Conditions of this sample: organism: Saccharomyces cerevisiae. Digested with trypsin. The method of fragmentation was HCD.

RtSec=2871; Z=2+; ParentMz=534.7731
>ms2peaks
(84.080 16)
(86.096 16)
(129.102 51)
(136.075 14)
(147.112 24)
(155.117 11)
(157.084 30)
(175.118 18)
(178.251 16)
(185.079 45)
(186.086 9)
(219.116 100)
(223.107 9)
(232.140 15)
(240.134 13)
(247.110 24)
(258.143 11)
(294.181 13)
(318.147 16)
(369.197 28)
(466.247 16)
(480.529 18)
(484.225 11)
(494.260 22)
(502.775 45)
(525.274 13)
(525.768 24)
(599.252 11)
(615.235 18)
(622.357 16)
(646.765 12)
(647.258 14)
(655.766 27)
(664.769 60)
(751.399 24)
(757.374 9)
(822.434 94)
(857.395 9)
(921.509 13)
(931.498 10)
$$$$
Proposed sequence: M[+15.9949]VAEAEKFK [0.99]
Mods: oxidation on M1 | Calculated monoisotopic mass: 1067.5321 Da | Precursor mass error: -0.5 ppm | Explained intensity: 49% | Bonds covered: 6 of 8 | Measured neutral mass: 1067.532 Da | Stretches of unproven order: A5-K7
Identified fragments: 84.080 = immonium K-NH3 | 129.102 = y1-H2O+ | 147.112 = y1+ | 219.116 = a2+ | 247.110 = b2+ | 294.181 = y2+ | 318.147 = b3+ | 502.775 = precursor-CH4SO++ | 525.768 = precursor-H2O++ | 622.357 = y5+ | 751.399 = y6+ | 822.434 = y7+ | 921.509 = y8+